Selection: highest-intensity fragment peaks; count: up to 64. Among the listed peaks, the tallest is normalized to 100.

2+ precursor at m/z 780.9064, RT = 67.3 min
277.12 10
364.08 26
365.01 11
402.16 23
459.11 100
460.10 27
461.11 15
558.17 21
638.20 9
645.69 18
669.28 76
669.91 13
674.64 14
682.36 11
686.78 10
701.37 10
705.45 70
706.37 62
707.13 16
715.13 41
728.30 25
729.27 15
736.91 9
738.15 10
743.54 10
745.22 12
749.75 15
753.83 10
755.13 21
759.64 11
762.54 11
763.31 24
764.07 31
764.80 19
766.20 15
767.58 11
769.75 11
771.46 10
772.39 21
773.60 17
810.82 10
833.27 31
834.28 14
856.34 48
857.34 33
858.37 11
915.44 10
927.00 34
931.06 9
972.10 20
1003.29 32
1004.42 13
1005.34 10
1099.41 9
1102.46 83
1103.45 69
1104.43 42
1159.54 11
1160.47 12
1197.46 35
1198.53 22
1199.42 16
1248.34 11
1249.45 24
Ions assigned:
277.12 → b2
364.08 → b3
402.16 → y4
459.11 → y5
460.10 → y5+i
461.11 → b4
558.17 → y6
705.45 → y7
728.30 → b7
729.27 → b7+i
833.27 → y8
834.28 → y8+i
856.34 → b8
857.34 → b8+i
1003.29 → b9
1004.42 → b9+i
1102.46 → b10
1103.45 → b10+i
1159.54 → b11
1197.46 → y12
1198.53 → y12+i
Top candidate: YISPGPIQFVGPTAN (confidence 99%)
Modified residues: none
Formula: C73H109N17O21
Theoretical neutral mass: 1559.7984 Da
Error: -0.1 ppm
Bond coverage: 8 of 14
Measured neutral mass: 1559.798 Da
Order not shown by the fragments: Y1-I2, G5-I7, P12-N15

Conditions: The sample was digested using trypsin. Fragment ions were generated by CID. Low-resolution MS/MS; allow 0.5 m/z on fragment masses.